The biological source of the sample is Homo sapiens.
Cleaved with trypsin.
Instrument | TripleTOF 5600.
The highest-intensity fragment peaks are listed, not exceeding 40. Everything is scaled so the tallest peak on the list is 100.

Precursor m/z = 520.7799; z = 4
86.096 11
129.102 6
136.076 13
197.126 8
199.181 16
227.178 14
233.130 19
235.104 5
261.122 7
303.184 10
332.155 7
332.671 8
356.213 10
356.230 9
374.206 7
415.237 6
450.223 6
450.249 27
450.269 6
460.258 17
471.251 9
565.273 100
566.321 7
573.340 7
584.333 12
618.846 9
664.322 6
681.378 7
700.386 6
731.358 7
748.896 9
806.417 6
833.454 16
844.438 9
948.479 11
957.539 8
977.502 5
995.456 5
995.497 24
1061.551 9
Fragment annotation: y_3 +FQR = 450.25; y_4 +D = 565.27; y_5++ +V = 332.67; y_8 +PYA = 995.50; y_10++ +LK = 618.85; y_12++ +PY = 748.90; y_13++ +D = 806.42; b_2 +LL = 227.18; b_3 +E = 356.21; b_5 +ID = 584.33; b_6 +P = 681.38; b_7 +Y = 844.44; b_8 +L = 957.54; y_8-H2O = 977.50; b_5-H2O = 566.32; b_12-NH3++ = 700.39; a_2 = 199.18; int PY-CO = 233.13; int PY = 261.12; int PYL = 374.21; int KPYA = 460.26; L/I immonium = 86.10; Y immonium = 136.08
Candidate: LLEIDPYLKPYAVDFQR
Assignment confidence: 0.99
Alternative assignments: none
Precursor error: -6.5 ppm
Source protein: 1,4-alpha-glucan-branching enzyme (GBE1, Q04446)
Residues: 31-47
Taxon: Homo sapiens